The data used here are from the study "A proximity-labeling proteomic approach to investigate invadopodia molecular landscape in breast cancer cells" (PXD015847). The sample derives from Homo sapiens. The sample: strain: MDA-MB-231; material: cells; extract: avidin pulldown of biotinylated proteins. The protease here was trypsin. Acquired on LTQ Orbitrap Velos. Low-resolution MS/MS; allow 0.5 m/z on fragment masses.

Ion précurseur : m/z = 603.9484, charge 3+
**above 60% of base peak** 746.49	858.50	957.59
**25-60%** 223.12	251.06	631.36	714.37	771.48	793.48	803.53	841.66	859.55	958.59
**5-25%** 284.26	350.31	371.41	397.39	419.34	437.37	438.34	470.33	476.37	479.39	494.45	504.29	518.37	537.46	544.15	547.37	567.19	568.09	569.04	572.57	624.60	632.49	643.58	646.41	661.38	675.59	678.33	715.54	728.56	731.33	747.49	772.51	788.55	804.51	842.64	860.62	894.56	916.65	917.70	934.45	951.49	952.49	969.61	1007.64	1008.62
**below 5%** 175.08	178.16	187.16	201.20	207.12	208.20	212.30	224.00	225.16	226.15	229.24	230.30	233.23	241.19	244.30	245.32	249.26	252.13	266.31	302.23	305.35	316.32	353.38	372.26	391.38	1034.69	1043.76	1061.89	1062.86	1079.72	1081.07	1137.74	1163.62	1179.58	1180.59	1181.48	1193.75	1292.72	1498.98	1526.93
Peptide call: KDDEE(+57.02)NYLDLFSHK - 0.55; KDDEENYLD(+57.02)LFSHK - 0.10; KDD(+57.02)EENYLDLFSHK - 0.05; KDDE(+57.02)ENYLDLFSHK - 0.05; another sequence or form - 0.25
Annotation, taking the likeliest candidate: b2 (244.30), y2-H2O (266.31), y2 (284.26), y5²⁺ (316.32), y3-H2O (353.38), y3 (371.41), b4-H2O (470.33), b7²⁺ (476.37), y4 (518.37), y5 (631.36), y5 13C (632.49), y6 (746.49), y6 13C (747.49), y13²⁺ (841.66), b7-NH3 (934.45), b7 (951.49), b7 13C (952.49), b9 (1179.58), b9 13C (1180.59)